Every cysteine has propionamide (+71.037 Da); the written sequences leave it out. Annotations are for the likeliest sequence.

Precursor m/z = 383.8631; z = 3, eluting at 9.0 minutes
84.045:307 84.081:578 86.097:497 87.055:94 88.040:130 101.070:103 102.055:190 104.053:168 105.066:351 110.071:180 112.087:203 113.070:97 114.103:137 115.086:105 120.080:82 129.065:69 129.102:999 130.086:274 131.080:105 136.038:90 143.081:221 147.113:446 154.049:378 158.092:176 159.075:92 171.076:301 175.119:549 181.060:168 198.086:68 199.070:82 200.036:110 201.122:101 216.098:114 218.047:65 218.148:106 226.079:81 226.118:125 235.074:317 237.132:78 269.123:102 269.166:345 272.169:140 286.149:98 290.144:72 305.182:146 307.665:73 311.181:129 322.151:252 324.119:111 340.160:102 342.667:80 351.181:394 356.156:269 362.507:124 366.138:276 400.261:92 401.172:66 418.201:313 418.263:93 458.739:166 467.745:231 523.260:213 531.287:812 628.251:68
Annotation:
m/z 129.102: y1-H2O
m/z 84.081: Imm-K-NH3
m/z 86.097: Imm-L/I
m/z 147.113: y1
m/z 84.045: Imm-Q-NH3
m/z 130.086: y1-NH3
m/z 356.156: b4-H2O
m/z 467.745: y9++
m/z 523.260: y10-NH3++
m/z 458.739: y9-H2O++
m/z 305.182: y3
m/z 88.040: Imm-D
m/z 216.098: b2
m/z 218.148: y2
m/z 101.070: Imm-Q
m/z 201.122: y2-NH3
m/z 418.263: y4
m/z 199.070: b2-NH3
m/z 198.086: b2-H2O
Peptide call: SQGTDKDISAK (prob. 99%)
Modified residues: none | Theoretical neutral mass: 1148.5673 Da | Mass error: +0.1 ppm | Share of listed intensity explained: 38% | Bonds covered: 5 of 10 | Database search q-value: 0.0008 | Protein: Dystonin (DST, A0AAA9SCC2) | Residues: 6198-6208 | Species: Bos taurus | Order taken from the database: S1-Q2, G3-D7

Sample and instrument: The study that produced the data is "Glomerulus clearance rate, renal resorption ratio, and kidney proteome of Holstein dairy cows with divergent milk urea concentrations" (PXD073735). The analysed material came from Bos taurus. Sample conditions: strain: German Holstein; material: kidney cortex and medulla; medium: total mixed ration, 15% crude protein. For digestion, trypsin was used. The data come from Q Exactive HF.